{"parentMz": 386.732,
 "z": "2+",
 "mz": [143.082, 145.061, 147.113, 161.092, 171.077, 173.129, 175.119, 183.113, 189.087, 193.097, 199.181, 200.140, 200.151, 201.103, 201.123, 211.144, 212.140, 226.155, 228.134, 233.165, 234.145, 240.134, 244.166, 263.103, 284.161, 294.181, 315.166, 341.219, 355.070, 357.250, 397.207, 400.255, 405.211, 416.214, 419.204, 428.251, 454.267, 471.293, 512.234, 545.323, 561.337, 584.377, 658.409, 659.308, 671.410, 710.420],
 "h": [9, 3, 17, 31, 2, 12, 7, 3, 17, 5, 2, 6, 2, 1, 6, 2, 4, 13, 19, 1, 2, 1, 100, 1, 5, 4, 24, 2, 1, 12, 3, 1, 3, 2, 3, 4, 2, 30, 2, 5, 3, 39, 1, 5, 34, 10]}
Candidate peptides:
1. TSINIPK (very strong, 99%)
Formula: C34H61N9O11 | Share of listed intensity explained: 83% | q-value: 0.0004 | Source protein: Activating signal cointegrator 1 complex subunit 1 (Ascc1, Q9D8Z1) | Residues: 89-95 | Order not fixed by the main ion series: none
Explained peaks:
244.17 → y2
584.38 → y5
671.41 → y6
161.09 → a2
471.29 → y4
315.17 → int(SIN)
228.13 → int(IN)
147.11 → y1
189.09 → b2
226.16 → y2-H2O
173.13 → int(SI-CO)
357.25 → y3
201.12 → int(SI)
200.14 → int(IN-CO)
284.16 → b3-H2O
428.25 → int(SINI)
183.11 → int(SI-H2O)
171.08 → b2-H2O
416.21 → b4
454.27 → y4-NH3
211.14 → int(IP)
341.22 → int(INI)

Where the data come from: The sample comes from Mus musculus. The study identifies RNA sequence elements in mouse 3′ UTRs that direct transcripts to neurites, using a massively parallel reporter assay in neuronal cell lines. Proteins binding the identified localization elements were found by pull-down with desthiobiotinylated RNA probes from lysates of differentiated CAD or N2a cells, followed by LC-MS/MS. Sample details: material: RNA pull-down eluate from differentiated neuronal cell lysate; extract: desthiobiotinylated RNA affinity purification. Enzymatic digestion was performed using trypsin. Source instrument: Q Exactive HF. These are deconvoluted peaks, so an ion of higher charge, the precursor included, can appear at its 1+ m/z.